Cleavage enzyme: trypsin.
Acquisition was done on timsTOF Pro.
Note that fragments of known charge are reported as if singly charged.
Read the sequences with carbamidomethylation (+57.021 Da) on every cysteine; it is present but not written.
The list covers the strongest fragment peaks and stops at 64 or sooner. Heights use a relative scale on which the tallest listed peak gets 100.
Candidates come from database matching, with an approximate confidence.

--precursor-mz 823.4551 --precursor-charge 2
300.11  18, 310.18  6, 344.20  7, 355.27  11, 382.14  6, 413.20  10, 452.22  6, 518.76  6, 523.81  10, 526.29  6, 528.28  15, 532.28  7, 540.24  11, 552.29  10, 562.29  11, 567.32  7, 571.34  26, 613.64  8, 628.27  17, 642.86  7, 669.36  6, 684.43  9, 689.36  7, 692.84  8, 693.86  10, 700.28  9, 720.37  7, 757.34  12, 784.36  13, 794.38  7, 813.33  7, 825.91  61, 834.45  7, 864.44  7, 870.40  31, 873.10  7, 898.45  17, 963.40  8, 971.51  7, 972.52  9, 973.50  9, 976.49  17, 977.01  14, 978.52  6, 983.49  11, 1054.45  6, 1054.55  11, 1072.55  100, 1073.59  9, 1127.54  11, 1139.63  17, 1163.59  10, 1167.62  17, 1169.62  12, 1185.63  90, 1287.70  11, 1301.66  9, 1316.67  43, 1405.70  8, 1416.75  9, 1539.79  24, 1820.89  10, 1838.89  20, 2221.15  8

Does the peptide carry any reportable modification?
Negative.

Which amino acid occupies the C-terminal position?
V, valine.

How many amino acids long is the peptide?
15 residues in total.

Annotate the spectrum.
355.27 (b3 +KLI), 571.34 (b5 +SE), 684.43 (b6 +L), 971.51 (b9 +DDG), 1072.55 (b10 +T), 1185.63 (b11 +L), 1316.67 (b12 +M), 1054.55 (b10-H2O), 1167.62 (b11-H2O), 344.20 (int. LMV)

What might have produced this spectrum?
KLISELDDGTLMVLV
Match confidence: near certain
Also possible: none in contention

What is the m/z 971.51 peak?
The ion b9 accounts for m/z 971.51: the first 9 residues (KLISELDDG), charge 1+.

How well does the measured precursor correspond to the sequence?
With a calculated m/z of 823.4577, the error comes to -3.1 ppm.